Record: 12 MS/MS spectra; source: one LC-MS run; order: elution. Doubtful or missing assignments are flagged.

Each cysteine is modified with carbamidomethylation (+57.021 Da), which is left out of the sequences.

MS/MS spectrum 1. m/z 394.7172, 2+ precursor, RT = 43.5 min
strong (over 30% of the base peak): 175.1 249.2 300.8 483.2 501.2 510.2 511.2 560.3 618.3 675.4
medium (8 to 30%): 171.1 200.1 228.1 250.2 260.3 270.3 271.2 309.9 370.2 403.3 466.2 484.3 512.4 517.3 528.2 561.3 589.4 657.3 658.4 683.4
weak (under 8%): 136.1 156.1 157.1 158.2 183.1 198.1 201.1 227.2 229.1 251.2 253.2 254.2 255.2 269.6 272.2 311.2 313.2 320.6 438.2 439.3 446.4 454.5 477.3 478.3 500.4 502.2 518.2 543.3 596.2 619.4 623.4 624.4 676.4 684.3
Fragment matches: {"y1 +R": 175.1, "y3 +DI": 403.3, "y4 +N": 517.3, "y5 +T": 618.3, "y5^2": 309.9, "y6 +G": 675.4, "b2 +LG": 171.1, "b5 +TND": 501.2, "y1-NH3": 158.2, "y2-H2O": 270.3, "y2-NH3": 271.2, "y6-H2O": 657.3, "b5-H2O": 483.2, "b6-H2O": 596.2, "b5 isotope": 502.2, "y4 isotope": 518.2, "y5 isotope": 619.4, "y6 isotope": 676.4}
Ranking: {"LGTNDIR": "very likely"}
Theoretical neutral mass: 787.4188 Da
Source protein: Phosphatidate phosphatase APP1 catalytic domain-containing protein (B9G79_13445, A0A1Z3NAJ2)
Taxon: Bdellovibrio bacteriovorus

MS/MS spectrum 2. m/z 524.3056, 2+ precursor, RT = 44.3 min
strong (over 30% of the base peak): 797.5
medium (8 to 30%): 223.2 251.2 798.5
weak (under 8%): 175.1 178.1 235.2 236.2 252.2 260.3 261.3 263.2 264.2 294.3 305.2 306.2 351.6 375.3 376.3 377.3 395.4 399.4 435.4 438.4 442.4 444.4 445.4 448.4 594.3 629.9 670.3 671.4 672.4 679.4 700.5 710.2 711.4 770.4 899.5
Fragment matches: {"y8": 797.5, "y8^2": 399.4, "b2 +HI": 251.2, "b7-NH3": 671.4, "a2": 223.2, "b7-NH3 isotope": 672.4}
Ranking: {"HIPGAIVQGR": "long shot"}

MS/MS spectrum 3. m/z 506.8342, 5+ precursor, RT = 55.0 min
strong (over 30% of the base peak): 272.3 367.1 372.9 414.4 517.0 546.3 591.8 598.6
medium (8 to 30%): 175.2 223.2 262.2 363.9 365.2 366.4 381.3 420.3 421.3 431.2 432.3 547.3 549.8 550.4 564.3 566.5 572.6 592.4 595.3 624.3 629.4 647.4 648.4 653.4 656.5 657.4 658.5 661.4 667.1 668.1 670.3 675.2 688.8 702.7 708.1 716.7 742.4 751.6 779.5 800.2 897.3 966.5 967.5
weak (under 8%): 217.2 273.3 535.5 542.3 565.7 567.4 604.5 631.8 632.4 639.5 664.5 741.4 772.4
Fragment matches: none
Ranking: no reliable match

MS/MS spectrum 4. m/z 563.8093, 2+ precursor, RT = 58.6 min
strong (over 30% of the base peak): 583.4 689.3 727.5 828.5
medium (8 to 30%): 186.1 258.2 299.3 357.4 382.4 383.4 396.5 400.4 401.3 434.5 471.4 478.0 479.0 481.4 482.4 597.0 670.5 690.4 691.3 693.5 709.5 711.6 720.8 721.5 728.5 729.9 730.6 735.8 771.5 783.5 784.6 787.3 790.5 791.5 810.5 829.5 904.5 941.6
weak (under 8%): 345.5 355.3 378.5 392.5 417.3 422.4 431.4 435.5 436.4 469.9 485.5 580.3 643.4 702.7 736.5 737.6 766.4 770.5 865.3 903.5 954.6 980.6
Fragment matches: {"y3 +PLK": 357.4, "y5 +PE": 583.4, "y6 +S": 670.5, "y7 +G": 727.5, "y8 +T": 828.5, "y9 +I": 941.6, "y9^2": 471.4, "b2 +AN": 186.1, "b3 +I": 299.3, "b4 +T": 400.4, "b8": 770.5, "b10 +PL": 980.6, "y7-H2O": 709.5, "y7-H2O^2": 355.3, "y8-H2O": 810.5, "b4-H2O": 382.4, "b4 isotope": 401.3, "y7 isotope": 728.5, "y8 isotope": 829.5}
Ranking: {"ANITGSPEPLK": "very likely"}
Theoretical neutral mass: 1125.6030 Da
Source protein: Flagellar secretion chaperone FliS (B9G79_15360, A0A1Z3NBN8)
Taxon: Bdellovibrio bacteriovorus

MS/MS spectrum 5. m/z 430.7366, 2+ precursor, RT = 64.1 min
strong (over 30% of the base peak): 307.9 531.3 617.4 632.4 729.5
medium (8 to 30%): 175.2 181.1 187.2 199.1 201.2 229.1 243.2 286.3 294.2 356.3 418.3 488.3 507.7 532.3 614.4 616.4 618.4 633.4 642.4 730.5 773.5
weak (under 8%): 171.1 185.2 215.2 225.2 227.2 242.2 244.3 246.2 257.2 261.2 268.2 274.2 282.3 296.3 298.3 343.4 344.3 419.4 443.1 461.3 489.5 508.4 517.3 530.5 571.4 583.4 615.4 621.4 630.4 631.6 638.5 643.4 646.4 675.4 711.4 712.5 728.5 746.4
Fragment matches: {"y1 +R": 175.2, "y2 +V": 274.2, "y4 +SG": 418.3, "y5 +I": 531.3, "y6 +T": 632.4, "y7 +P": 729.5, "b2 +MP": 229.1, "y6-H2O": 614.4, "y6-H2O^2": 307.9, "y7-H2O": 711.4, "a2": 201.2, "y4 isotope": 419.4, "y5 isotope": 532.3, "y6 isotope": 633.4, "y7 isotope": 730.5}
Ranking: {"MPTISGVR": "near certain"}
Theoretical neutral mass: 859.4586 Da
Source protein: Glutamine--tRNA ligase (glnS, A0A1Z3N9S1)
Taxon: Bdellovibrio bacteriovorus

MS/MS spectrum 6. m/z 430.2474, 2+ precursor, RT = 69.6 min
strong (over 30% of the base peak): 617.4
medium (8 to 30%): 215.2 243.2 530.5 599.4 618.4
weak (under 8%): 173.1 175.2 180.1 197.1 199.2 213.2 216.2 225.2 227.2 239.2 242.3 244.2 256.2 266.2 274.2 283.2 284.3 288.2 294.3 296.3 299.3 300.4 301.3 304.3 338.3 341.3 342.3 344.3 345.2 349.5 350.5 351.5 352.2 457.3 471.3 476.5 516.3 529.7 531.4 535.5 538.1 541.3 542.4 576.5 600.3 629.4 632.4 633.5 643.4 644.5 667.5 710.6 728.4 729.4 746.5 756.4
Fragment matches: {"y1 +R": 175.2, "y2 +E": 304.3, "y4 +IL": 530.5, "y5 +S": 617.4, "y6 +E": 746.5, "b2 +LE": 243.2, "y5-H2O": 599.4, "y6-H2O": 728.4, "b2-H2O": 225.2, "a2": 215.2, "y4 isotope": 531.4, "y5-H2O isotope": 600.3, "y5 isotope": 618.4, "y6-H2O isotope": 729.4}
Ranking: {"LESILER": "likely"}

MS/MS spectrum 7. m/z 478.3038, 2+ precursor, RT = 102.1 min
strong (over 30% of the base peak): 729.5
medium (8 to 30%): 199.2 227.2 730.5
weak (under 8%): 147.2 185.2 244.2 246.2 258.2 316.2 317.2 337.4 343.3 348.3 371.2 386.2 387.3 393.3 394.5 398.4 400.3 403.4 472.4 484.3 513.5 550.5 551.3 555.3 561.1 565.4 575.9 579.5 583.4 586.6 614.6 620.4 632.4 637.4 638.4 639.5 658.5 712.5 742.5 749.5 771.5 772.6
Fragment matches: {"y4": 472.4, "y5 +C": 632.4, "y6 +P": 729.5, "b2 +II": 227.2, "b4 +PC": 484.3, "a2": 199.2, "y6 isotope": 730.5}
Ranking: {"IIPCLLVK": "very likely"}
Theoretical neutral mass: 954.5936 Da
Source protein: imidazole glycerol-phosphate synthase (hisF, Q6MME3)
Taxon: Bdellovibrio bacteriovorus

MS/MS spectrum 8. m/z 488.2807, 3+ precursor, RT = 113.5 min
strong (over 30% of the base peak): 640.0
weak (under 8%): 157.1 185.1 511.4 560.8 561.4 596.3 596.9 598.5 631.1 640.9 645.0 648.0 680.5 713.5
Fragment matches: none
Ranking: unknown

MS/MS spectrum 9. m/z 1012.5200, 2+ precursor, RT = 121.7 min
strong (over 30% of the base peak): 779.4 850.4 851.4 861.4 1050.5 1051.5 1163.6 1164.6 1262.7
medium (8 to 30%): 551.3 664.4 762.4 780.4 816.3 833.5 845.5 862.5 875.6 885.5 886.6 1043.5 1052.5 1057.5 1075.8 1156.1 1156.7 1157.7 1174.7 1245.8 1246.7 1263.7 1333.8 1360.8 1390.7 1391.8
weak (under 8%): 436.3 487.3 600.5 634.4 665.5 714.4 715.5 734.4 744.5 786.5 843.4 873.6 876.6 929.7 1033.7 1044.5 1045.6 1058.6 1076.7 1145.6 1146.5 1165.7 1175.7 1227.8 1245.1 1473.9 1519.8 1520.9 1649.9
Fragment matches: none
Ranking: unknown

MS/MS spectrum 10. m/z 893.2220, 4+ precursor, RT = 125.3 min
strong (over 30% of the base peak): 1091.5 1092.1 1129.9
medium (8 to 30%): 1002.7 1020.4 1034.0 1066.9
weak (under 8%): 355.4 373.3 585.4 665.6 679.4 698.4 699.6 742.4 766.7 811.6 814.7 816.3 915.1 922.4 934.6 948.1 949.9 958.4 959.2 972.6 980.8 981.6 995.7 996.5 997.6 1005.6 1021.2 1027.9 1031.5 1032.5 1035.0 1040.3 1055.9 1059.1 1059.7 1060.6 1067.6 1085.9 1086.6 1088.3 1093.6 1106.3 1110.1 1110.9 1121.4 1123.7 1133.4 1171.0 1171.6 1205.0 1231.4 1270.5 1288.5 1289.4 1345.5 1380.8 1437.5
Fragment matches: none
Ranking: unassigned

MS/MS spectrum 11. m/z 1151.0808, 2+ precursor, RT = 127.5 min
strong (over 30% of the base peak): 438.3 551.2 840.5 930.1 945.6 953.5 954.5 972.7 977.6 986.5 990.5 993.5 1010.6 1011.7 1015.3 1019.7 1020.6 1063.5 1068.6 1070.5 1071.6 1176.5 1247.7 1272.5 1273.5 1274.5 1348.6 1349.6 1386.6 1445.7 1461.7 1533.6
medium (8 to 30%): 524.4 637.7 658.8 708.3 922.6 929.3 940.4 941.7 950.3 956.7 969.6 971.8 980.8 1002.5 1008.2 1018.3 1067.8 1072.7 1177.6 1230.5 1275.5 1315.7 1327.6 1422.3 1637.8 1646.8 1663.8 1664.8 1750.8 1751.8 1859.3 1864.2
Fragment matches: none
Ranking: unidentified

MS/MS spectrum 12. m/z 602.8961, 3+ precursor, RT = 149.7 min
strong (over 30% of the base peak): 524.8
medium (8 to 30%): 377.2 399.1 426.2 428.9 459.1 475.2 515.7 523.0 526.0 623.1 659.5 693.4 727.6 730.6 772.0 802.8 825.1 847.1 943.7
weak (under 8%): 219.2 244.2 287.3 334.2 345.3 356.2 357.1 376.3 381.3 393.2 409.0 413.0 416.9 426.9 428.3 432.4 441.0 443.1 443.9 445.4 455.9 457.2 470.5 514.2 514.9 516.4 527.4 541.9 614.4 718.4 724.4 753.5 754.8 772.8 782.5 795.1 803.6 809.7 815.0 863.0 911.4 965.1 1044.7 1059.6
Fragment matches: none
Ranking: none found

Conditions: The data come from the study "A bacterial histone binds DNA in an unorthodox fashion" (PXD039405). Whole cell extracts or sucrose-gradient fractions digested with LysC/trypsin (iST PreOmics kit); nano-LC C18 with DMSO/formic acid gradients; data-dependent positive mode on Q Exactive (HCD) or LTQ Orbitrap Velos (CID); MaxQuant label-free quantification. Proteins were cut into peptides with trypsin. Precursor fragmentation: CID. Fragment tolerance: 0.5 m/z.